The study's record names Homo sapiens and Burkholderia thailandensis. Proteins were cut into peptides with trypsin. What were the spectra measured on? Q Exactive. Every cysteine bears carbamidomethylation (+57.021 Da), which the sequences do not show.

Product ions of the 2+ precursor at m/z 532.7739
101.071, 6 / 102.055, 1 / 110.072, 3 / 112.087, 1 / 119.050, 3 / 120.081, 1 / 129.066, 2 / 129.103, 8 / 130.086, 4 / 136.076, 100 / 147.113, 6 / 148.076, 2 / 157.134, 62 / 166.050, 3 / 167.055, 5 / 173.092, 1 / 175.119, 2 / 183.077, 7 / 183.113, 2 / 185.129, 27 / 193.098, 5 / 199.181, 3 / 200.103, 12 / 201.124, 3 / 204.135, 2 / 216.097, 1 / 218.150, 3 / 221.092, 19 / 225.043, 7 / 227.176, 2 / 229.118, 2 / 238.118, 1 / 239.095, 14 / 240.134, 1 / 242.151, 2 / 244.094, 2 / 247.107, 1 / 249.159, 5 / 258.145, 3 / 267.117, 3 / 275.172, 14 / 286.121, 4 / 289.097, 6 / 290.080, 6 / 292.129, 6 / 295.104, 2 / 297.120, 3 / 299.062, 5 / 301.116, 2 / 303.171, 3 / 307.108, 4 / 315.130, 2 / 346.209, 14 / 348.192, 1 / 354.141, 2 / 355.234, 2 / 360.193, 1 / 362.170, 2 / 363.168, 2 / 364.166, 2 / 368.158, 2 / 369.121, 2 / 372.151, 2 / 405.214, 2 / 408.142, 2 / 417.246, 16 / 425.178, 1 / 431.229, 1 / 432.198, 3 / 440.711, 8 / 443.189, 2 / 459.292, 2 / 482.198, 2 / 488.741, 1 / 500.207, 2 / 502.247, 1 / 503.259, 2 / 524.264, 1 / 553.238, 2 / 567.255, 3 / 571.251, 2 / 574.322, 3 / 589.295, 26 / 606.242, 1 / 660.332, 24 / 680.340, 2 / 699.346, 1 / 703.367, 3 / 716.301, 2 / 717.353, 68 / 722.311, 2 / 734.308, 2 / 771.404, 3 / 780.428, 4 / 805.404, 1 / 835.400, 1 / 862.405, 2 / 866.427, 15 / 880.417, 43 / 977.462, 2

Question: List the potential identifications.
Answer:
  ALYGAGDAAGAK	0.99

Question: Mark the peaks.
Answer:
147.11 y1
218.15 y2
275.17 y3
346.21 y4
417.25 y5
589.30 y7
660.33 y8
717.35 y9
880.42 y10
440.71 y10 2+
185.13 b2
348.19 b3
405.21 b4
129.10 y1-H2O
130.09 y1-NH3
201.12 y2-NH3
258.15 y3-NH3
699.35 y9-H2O
862.41 y10-H2O
432.20 y10-NH3 2+
488.74 y11-NH3 2+
157.13 a2
524.26 precursor-NH3 2+
101.07 internal-GA-CO
129.07 internal-GA
193.10 internal-YG-CO
200.10 internal-AAG
221.09 internal-YG
244.09 internal-AGD
292.13 internal-YGA
301.12 internal-GAGD
315.13 internal-AGDA
136.08 immonium Y